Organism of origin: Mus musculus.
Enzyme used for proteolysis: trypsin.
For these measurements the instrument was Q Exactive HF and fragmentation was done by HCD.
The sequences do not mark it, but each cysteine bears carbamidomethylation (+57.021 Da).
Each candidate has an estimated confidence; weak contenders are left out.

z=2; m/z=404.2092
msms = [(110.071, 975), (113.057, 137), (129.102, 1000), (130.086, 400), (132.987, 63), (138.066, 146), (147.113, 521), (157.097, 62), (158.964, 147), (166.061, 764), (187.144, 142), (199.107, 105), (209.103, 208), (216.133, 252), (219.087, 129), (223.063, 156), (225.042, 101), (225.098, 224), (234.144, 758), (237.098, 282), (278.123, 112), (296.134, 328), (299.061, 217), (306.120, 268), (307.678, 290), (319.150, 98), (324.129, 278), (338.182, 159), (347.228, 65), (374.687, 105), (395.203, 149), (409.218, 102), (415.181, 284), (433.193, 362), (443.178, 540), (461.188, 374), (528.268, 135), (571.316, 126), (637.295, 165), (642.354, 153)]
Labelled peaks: {"110.071": "imm(H)", "129.102": "y1-H2O", "130.086": "y1-NH3", "138.066": "a1", "147.113": "y1", "166.061": "b1", "209.103": "a2", "216.133": "y2-H2O", "219.087": "b2-H2O", "225.098": "internal-SH", "234.144": "y2", "237.098": "b2", "296.134": "a3", "306.120": "b3-H2O", "324.129": "b3", "338.182": "internal-SHI", "347.228": "y3", "395.203": "prec-H2O^2+", "409.218": "internal-ASHI", "433.193": "a4", "443.178": "b4-H2O", "461.188": "b4", "571.316": "y5", "642.354": "y6"}
Peptide call: (+27.99)-HASHISK
Certainty: good, 90%
PTMs: formylation on the N-terminus | Chemical formula: C34H54N12O11 | Explained intensity: 79% | Backbone bonds with an ion: 6 of 6 | Protein's organism: Mus musculus